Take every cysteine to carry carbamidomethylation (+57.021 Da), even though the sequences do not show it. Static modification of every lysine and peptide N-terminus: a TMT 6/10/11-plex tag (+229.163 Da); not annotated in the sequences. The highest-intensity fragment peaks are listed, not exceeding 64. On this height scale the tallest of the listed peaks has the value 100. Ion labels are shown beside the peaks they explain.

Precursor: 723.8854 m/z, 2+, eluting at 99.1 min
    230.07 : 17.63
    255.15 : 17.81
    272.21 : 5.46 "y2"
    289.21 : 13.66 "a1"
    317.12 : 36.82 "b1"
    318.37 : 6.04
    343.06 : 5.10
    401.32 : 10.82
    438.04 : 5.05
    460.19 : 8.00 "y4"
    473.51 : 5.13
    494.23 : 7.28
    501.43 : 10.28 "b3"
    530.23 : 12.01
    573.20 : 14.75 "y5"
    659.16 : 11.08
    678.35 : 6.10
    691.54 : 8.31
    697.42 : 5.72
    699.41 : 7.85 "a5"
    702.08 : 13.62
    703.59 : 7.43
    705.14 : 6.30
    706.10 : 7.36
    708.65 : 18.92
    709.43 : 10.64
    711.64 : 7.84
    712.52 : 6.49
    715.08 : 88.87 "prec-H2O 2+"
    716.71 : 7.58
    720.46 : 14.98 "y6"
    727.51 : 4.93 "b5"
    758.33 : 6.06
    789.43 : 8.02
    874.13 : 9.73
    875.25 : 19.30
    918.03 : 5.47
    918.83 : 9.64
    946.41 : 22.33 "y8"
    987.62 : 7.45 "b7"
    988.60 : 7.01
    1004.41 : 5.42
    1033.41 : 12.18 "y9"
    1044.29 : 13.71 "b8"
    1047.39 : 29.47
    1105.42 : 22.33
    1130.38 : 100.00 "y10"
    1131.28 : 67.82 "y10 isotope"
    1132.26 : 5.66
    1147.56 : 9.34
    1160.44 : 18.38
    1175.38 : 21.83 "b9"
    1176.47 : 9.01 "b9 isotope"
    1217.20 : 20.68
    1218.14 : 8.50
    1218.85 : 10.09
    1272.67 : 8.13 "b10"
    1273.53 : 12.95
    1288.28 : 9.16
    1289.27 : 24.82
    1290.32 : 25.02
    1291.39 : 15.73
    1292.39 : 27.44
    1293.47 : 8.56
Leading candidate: SPSPEFIGMPR
ID confidence: 0.99
Alternatives: none
Modified residues: only the fixed ones
Precursor error: +1.6 ppm
Matched intensity: 47%
Cleavages seen: 9 of 10
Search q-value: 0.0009
Species: Mus musculus
Observed mass: 1445.756 Da

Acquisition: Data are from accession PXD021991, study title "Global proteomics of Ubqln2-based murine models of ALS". The study's record names Homo sapiens and Mus musculus. Conditions of this sample: material: hippocampus; tmt channels: Ubqln2 knockout and wild type littermates mixed; method: TMT10-plex SPS-MS3, Orbitrap Fusion; fraction: 6. The protein sample was treated with trypsin for digestion. Fragmentation type: CID. Fragments were measured at unit resolution, so match them within 0.5 m/z.